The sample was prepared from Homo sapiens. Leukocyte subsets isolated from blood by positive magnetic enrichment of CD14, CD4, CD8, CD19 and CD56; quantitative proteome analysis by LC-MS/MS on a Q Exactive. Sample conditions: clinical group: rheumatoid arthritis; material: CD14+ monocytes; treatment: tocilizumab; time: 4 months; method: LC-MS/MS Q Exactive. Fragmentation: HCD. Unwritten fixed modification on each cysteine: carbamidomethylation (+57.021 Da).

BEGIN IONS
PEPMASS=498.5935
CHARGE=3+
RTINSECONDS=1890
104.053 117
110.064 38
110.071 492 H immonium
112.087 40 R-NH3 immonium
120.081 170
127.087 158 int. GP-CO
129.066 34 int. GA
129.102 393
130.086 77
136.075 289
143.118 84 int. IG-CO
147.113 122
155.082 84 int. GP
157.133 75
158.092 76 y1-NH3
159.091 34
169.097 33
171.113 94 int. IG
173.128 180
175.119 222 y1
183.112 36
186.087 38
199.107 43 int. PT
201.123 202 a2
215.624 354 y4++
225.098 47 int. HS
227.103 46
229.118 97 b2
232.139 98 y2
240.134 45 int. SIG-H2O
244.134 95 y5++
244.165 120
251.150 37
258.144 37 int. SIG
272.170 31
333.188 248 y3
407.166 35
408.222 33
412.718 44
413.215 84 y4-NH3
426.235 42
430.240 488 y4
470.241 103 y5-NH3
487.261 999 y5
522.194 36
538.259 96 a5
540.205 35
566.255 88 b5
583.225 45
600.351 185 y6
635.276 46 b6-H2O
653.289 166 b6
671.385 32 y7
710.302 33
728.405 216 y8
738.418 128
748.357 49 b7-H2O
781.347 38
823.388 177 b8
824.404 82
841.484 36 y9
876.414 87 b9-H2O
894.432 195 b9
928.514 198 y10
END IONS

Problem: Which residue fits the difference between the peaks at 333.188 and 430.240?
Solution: The gap amounts to 97.052; the matching residue is proline (P) at residue mass 97.053.

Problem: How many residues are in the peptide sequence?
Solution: It has 15 residues.

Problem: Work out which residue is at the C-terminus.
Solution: The residue is arginine (R).

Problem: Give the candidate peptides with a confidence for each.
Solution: {"LDEAHSIGALGPTGR": "confident, 99%"}

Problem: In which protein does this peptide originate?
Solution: Serine palmitoyltransferase 2 (SPTLC2, O15270), residues 343 to 357.